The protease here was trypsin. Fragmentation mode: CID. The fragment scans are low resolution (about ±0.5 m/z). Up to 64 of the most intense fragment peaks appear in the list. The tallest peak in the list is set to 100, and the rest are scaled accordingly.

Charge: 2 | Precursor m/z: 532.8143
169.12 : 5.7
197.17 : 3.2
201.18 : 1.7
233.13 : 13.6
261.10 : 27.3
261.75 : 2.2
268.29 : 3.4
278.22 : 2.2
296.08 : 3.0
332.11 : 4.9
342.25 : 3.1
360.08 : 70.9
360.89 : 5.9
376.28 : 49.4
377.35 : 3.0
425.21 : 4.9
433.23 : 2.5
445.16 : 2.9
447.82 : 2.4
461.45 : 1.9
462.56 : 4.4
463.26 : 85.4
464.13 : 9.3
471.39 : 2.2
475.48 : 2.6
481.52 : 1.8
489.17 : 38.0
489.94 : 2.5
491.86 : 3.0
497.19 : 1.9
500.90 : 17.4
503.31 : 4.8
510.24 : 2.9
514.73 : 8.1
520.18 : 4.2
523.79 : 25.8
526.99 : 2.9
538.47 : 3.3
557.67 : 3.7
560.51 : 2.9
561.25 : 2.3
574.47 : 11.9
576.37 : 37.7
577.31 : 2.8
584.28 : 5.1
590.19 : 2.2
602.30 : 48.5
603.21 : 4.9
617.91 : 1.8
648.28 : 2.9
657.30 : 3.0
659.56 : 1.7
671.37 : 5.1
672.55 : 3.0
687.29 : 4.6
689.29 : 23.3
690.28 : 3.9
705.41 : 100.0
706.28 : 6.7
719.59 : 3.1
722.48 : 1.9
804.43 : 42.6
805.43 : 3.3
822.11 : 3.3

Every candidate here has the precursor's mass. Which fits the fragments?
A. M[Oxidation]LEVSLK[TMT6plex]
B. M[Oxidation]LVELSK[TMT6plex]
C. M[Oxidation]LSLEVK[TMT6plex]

The answer is B.

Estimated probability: 99%
Peak annotations:
mz,ion
376.28,y1
463.26,y2
576.37,y3
705.41,y4
804.43,y5
261.10,b2
360.08,b3
489.17,b4
602.30,b5
689.29,b6
687.29,y4-H2O
584.28,b5-H2O
671.37,b6-H2O
233.13,a2
332.11,a3
523.79,precursor-H2O²⁺
360.89,b3 isotope
377.35,y1 isotope
464.13,y2 isotope
577.31,y3 isotope
603.21,b5 isotope
690.28,b6 isotope
706.28,y4 isotope
805.43,y5 isotope